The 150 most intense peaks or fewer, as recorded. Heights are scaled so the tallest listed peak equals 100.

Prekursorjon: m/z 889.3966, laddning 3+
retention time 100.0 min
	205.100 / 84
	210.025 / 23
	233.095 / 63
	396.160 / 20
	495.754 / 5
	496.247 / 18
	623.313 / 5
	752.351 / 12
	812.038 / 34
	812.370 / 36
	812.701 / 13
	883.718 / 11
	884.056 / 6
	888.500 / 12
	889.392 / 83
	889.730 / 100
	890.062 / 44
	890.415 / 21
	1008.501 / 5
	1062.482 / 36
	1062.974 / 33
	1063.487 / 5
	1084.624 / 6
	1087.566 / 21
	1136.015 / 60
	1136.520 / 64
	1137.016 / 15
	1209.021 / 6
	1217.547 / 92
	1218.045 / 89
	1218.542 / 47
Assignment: TMYFNDDNRESGIDQKESGQGFK
Estimated confidence: highly likely, 90%
Chemical formula: C112H168N32O42S | Precursor mass error: -1.3 ppm | Intensity explained: 91% | Protein match: Outer-membrane porin E (oprE, Q88R99) | Measured neutral mass: 2665.168 Da
Interpreted peaks: 205.100 [a2] | 233.095 [b2] | 396.160 [b3] | 495.754 [y9-H2O²⁺] | 496.247 [y9-NH3²⁺] | 623.313 [y6] | 752.351 [y7] | 812.038 [y21³⁺] | 812.370 [y21³⁺ iso1] | 812.701 [y21³⁺ iso2] | 883.718 [precursor-NH3³⁺] | 884.056 [precursor-NH3³⁺ iso1] | 889.392 [precursor³⁺] | 889.730 [precursor³⁺ iso1] | 890.062 [precursor³⁺ iso2] | 1008.501 [y9] | 1062.482 [y19²⁺] | 1062.974 [y19²⁺ iso1] | 1136.015 [y20²⁺] | 1136.520 [y20²⁺ iso1] | 1137.016 [y20²⁺ iso2] | 1217.547 [y21²⁺] | 1218.045 [y21²⁺ iso1] | 1218.542 [y21²⁺ iso2]

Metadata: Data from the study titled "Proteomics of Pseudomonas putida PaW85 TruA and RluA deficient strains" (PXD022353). Organism: Pseudomonas putida KT2440. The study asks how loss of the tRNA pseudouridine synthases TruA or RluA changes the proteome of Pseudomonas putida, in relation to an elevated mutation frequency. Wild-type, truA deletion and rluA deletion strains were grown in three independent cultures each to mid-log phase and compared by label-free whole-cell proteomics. Cells grown in M9 glucose + casamino acids to mid-log (OD580 ~1.0); whole-cell proteome trypsin digested; label-free LC-MS/MS on Agilent 1200 nanoLC with LTQ Orbitrap XL; MaxQuant/Perseus quantification. Proteolysis was carried out with trypsin. Source instrument: LTQ Orbitrap XL.